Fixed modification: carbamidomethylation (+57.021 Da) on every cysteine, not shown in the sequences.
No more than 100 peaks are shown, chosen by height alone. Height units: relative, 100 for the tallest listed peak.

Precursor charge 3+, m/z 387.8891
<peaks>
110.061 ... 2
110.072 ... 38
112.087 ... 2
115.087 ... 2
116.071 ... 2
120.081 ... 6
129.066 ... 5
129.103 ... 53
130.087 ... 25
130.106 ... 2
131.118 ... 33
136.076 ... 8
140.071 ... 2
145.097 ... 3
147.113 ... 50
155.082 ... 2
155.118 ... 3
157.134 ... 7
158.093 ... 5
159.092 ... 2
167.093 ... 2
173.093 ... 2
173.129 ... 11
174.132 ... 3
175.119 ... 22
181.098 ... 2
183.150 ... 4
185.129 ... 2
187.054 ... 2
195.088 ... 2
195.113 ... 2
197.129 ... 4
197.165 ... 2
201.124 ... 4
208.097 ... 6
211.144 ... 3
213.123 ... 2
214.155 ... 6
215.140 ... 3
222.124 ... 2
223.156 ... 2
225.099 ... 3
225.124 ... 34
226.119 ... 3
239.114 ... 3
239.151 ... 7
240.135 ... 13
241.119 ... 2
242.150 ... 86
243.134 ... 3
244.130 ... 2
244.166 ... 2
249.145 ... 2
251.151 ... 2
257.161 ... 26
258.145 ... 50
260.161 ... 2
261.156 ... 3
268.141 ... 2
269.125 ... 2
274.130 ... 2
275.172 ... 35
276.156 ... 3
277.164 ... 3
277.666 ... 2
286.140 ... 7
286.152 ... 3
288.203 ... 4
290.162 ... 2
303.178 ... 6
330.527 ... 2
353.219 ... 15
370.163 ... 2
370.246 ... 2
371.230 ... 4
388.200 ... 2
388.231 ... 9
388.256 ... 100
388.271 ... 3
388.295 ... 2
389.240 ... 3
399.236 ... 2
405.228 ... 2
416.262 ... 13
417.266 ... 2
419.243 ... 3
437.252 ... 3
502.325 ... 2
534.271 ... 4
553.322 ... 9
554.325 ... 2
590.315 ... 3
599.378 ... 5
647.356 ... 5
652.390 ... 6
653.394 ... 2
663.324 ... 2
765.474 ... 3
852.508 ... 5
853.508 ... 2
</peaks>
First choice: ATHSLVHLQR (99%)
Modified residues: none | Monoisotopic mass: 1160.6414 Da | Cleavages seen: 8 of 9 | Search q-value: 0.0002 | Source protein: Ciliary rootlet coiled-coil protein 2 (Crocc2, F6XLV1) | Position in protein: 194-203 | Organism: Mus musculus | Measured neutral mass: 1160.645 Da | Order not fixed by the main ion series: A1-T2
Peak labels: 110.07 = imm(H); 112.09 = imm(R-NH3); 145.10 = a2; 155.08 = b2-H2O; 158.09 = y1-NH3; 173.09 = b2; 175.12 = y1; 277.16 = y4^2; 277.67 = y4^2 M+1; 286.15 = y2-NH3; 303.18 = y2; 330.53 = y8^3; 399.24 = y3-NH3; 416.26 = y3; 417.27 = y3 M+1; 553.32 = y4; 554.33 = y4 M+1; 652.39 = y5; 653.39 = y5 M+1; 765.47 = y6; 852.51 = y7; 853.51 = y7 M+1

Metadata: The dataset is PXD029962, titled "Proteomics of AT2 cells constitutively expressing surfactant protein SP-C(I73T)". Sampled organism(s): Mus musculus. AT2 cells isolated, proteins extracted by MPLEx, reduced, alkylated, trypsin digested, C18 desalted; nanoLC (70 cm C18) on Q Exactive HF-X, data-dependent HCD, label-free. The sample was digested using trypsin. The fragments were produced by HCD.